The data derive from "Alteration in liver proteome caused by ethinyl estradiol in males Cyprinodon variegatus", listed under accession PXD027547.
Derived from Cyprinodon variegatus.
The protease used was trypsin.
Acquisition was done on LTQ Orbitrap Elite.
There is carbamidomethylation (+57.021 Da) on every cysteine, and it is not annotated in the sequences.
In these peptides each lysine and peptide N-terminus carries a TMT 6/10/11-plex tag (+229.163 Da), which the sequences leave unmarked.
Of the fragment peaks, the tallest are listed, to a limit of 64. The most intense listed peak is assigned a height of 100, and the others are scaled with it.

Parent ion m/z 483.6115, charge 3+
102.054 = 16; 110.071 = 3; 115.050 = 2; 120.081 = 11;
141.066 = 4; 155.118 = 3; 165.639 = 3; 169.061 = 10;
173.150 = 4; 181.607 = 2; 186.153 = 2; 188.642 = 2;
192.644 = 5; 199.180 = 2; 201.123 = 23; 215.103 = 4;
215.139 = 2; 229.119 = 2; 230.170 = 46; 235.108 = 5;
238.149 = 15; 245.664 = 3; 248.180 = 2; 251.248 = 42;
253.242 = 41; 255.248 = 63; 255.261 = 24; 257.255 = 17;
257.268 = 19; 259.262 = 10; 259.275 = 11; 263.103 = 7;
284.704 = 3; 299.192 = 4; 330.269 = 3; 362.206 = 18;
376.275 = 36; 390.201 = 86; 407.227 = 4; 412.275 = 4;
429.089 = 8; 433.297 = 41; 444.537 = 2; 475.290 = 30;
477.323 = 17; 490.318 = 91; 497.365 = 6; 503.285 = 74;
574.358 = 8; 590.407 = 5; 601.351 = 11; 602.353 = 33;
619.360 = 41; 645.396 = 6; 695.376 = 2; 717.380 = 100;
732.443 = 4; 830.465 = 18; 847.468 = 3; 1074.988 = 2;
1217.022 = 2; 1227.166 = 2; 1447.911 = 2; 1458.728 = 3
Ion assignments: y1 (376.275); y1²⁺ (188.642); y2 (433.297); y3 (490.318); y3²⁺ (245.664); y4 (619.360); y5 (732.443); y6 (847.468); b1 (390.201); b2 (503.285); b3 (602.353); b4 (717.380); b5 (830.465); y4-H2O (601.351); a1 (362.206); a2 (475.290); a3 (574.358); GG internal (115.050); N[Deamidated]L-CO internal (201.123); VN[Deamidated] internal (215.103); N[Deamidated]L internal (229.119); imm(E) (102.054); tag ion (230.170)
Best hit: CIVN[Deamidated]LEGGK, probability 0.99
PTMs: deamidation on N4 | Elemental formula: C57[13C]8H111N13[15N]2O19S | Calculated mass: 1447.8110 Da | Precursor error: +1.1 ppm | Explained intensity: 65% | Backbone bonds with an ion: 8 of 8 | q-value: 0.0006 | From protein: Fatty acid-binding protein, liver-type (A0A3Q2GN34) | Position in protein: 81-89 | Neutral mass: 1447.813 Da | Residues the ladder does not order: none